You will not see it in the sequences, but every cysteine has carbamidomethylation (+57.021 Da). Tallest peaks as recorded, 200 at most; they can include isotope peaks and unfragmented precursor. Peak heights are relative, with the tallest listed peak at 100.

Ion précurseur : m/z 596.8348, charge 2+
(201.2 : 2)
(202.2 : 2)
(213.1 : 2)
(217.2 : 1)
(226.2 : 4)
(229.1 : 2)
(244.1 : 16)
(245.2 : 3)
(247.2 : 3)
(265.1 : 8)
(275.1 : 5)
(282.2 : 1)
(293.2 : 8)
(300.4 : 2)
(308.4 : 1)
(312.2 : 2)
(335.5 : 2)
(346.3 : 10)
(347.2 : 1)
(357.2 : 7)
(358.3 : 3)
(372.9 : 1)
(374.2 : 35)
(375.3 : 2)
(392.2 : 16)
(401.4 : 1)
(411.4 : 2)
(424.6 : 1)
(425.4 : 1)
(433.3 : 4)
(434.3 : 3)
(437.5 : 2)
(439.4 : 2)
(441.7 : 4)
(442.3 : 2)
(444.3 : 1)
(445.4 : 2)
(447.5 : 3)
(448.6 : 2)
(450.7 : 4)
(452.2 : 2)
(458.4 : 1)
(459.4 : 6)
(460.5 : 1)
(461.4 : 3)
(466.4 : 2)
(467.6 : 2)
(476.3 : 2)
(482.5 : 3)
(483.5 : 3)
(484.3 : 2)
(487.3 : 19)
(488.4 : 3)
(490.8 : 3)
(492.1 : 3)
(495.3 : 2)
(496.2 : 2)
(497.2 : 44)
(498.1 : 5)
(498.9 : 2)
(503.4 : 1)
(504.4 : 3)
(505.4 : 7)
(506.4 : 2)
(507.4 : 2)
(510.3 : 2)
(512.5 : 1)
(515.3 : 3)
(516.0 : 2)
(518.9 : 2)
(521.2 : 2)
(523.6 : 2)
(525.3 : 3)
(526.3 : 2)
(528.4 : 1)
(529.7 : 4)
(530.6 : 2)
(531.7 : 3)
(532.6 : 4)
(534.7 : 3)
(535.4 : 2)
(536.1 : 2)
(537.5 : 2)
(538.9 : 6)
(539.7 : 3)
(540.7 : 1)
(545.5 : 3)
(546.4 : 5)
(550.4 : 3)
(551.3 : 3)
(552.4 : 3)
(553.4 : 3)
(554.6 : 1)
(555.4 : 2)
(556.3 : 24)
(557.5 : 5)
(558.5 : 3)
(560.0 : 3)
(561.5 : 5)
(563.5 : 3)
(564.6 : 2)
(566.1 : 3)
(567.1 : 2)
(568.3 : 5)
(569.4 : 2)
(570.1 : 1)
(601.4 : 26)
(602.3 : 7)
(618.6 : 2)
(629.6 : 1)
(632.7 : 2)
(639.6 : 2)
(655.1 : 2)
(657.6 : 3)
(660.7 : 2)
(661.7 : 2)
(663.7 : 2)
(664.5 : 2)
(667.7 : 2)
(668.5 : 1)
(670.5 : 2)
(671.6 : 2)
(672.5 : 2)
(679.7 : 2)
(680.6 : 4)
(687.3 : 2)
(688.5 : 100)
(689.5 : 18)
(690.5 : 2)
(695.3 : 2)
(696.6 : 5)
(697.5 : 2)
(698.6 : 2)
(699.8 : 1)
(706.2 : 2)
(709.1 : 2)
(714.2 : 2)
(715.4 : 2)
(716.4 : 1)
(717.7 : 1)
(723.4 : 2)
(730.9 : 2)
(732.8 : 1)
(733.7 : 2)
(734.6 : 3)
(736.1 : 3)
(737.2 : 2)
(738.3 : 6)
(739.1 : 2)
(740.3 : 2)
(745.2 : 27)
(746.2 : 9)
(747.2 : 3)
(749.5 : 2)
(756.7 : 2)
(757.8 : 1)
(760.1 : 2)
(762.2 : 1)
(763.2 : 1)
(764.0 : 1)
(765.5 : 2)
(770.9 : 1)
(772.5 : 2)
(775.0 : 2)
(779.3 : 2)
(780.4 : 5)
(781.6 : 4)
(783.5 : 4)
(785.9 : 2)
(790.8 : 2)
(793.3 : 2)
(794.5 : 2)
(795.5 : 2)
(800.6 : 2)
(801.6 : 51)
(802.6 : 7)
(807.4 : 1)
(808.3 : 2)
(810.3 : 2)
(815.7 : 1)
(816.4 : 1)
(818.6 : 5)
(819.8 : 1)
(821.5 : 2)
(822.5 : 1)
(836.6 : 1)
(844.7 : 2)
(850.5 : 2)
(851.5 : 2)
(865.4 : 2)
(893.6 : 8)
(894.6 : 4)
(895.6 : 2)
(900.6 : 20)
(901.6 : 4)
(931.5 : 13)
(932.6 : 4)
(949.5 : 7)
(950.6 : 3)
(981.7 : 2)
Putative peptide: EYVLSPFLPK
Conf.: confident
Modifications: none
Monoisotopic mass: 1191.6540 Da
Bonds covered: 7 of 9
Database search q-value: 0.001
From protein: Peptidyl-tRNA hydrolase (pth, Q601M5)
Measured neutral mass: 1191.655 Da
Stretches of unproven order: E1-Y2, P9-K10
Peak annotations: y(2)-H2O (226.2), y(2) (244.1), a(2) (265.1), b(2)-H2O (275.1), b(2) (293.2), y(3) (357.2), b(3)-H2O (374.2), b(3)-H2O 13C (375.3), b(3) (392.2), b(4)-H2O (487.3), b(4)-H2O 13C (488.4), y(4) (504.4), b(4) (505.4), b(4) 13C (506.4), y(5) (601.4), y(5) 13C (602.3), y(6)-H2O (670.5), y(6) (688.5), y(7)-H2O (783.5), y(7) (801.6), y(7) 13C (802.6), y(8) (900.6), y(8) 13C (901.6), b(8)-H2O (931.5), b(8)-H2O 13C (932.6), b(8) (949.5), b(8) 13C (950.6)

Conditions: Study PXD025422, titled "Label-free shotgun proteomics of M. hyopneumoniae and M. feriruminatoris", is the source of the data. Species listed for the study: Mesomycoplasma hyopneumoniae 232 and Mycoplasma feriruminatoris. Sample details: strain: 232; material: cells; medium: Hayflick medium without glucose with 0.5% sodium pyruvate; time: 48 h growth. The peptides come from proteins digested with trypsin. Measured on LTQ Orbitrap Velos (CID). The fragment scans are low resolution (about ±0.5 m/z).